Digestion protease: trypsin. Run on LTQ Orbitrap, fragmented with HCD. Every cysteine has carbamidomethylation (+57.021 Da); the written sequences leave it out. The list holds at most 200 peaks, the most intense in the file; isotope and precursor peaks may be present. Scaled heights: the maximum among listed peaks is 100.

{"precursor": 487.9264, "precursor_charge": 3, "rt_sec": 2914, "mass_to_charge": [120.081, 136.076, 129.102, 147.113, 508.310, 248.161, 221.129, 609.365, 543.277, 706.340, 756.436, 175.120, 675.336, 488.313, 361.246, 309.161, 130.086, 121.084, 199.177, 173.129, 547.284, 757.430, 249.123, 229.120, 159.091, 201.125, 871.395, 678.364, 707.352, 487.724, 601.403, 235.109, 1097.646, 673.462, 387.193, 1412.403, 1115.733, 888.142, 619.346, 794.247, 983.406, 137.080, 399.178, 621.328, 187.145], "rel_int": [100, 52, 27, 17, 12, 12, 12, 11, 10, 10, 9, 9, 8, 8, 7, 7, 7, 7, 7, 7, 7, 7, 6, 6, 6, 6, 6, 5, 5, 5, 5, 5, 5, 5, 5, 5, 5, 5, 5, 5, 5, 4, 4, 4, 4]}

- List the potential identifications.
  1. KIGDEYFTFLTK: almost certain

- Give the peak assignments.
  120.081 -> immonium F, 121.084 -> immonium F iso1, 129.102 -> y1-H2O, 130.086 -> y1-NH3, 136.076 -> immonium Y, 137.080 -> immonium Y iso1, 147.113 -> y1, 221.129 -> int. FT-CO, 248.161 -> y2, 249.123 -> int. FT, 361.246 -> y3, 508.310 -> y4, 543.277 -> b5, 609.365 -> y5, 706.340 -> b6, 756.436 -> y6

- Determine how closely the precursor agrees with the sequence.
  The error is +1.5 ppm relative to the theoretical m/z of 487.9257.

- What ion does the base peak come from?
  mz=120.081; ion=immonium F; description=the immonium ion of phenylalanine

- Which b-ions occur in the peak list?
  b5 and b6.

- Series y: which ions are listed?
  y1, y2, y3, y4, y5 and y6.